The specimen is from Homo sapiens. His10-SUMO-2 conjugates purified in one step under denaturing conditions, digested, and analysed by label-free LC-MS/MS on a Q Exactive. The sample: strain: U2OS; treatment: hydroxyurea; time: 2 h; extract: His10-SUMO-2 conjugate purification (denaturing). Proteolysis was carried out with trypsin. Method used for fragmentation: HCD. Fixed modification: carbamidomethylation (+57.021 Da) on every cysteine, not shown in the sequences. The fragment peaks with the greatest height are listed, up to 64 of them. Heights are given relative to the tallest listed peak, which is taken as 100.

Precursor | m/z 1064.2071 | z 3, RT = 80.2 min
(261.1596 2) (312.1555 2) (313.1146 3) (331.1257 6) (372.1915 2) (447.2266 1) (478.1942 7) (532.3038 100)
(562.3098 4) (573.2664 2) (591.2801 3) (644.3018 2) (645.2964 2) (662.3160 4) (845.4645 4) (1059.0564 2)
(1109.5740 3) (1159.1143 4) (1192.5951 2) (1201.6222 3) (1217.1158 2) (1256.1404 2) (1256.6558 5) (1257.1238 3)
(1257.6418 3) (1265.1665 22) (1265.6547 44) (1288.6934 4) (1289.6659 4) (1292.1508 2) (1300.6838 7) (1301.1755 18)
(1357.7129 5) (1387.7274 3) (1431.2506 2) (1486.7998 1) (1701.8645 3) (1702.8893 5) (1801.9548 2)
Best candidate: DSQFLAPDVTSTQVNTVVSGALDRLHYEK
Estimated confidence: 90%
Competing matches: none
Precursor error: +1.6 ppm | Bonds covered: 11 of 28 | Protein match: Nuclear factor related to kappa-B-binding protein (NFRKB, Q6P4R8) | Position in protein: 606-634 | Protein's organism: Homo sapiens
Ion assignments:
  312.1555 internal PDV
  313.1146 b_3-H2O
  331.1257 b_3
  478.1942 b_4
  573.2664 b_5-H2O
  591.2801 b_5
  644.3018 b_6-H2O
  645.2964 b_6-NH3
  662.3160 b_6
  845.4645 y_6
  1059.0564 y_19 2+
  1109.5740 y_20 2+
  1159.1143 y_21 2+
  1201.6222 y_10
  1256.1404 y_23-H2O 2+
  1256.6558 y_23-NH3 2+
  1265.1665 y_23 2+
  1292.1508 y_24-NH3 2+
  1300.6838 y_24 2+
  1301.1755 y_24 2+ iso1
  1387.7274 y_12
  1486.7998 y_13